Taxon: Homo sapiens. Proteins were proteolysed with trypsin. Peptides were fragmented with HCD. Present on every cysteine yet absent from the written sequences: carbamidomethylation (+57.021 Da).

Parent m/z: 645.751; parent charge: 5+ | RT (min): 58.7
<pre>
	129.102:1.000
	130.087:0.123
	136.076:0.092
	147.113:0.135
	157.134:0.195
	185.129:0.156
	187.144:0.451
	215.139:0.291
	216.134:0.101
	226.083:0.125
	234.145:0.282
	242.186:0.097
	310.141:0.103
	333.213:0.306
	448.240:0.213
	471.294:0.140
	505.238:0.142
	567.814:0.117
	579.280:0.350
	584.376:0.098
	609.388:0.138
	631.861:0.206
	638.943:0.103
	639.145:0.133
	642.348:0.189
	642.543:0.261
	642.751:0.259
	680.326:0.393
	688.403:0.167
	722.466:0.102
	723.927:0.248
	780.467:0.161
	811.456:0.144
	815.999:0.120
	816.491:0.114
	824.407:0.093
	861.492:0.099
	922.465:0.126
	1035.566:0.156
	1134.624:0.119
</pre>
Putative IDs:
* QDYKEGEMTLKSALALAIKVLNKTMDVSK - probable
Theoretical neutral mass: 3223.7196 Da | Intensity explained: 76% | Cleavages seen: 12 of 28 | Protein match: Proteasome subunit alpha type-4 (PSMA4, P25789) | Location: 177-205 | Taxon: Homo sapiens | Measured neutral mass: 3223.719 Da | Residues the ladder does not order: Q1-A15, V20-L21, N22-K23
Peak annotations: 129.102 is y1-18, 130.087 is y1-17, 136.076 is imm(Y), 147.113 is y1, 157.134 is internal-AL-28, 185.129 is internal-AL, 187.144 is internal-TL-28, 215.139 is internal-TL, 216.134 is y2-18, 226.083 is b2-18, 234.145 is y2, 242.186 is internal-LK, 333.213 is y3, 448.240 is y4, 567.814 is y10^2, 579.280 is y5, 631.861 is y11^2, 642.348 is prec-17^5, 642.543 is prec-17^5+i, 680.326 is y6, 688.403 is y12^2, 723.927 is y13^2, 780.467 is y14^2, 824.407 is b15-18^2, 922.465 is y8, 1134.624 is y10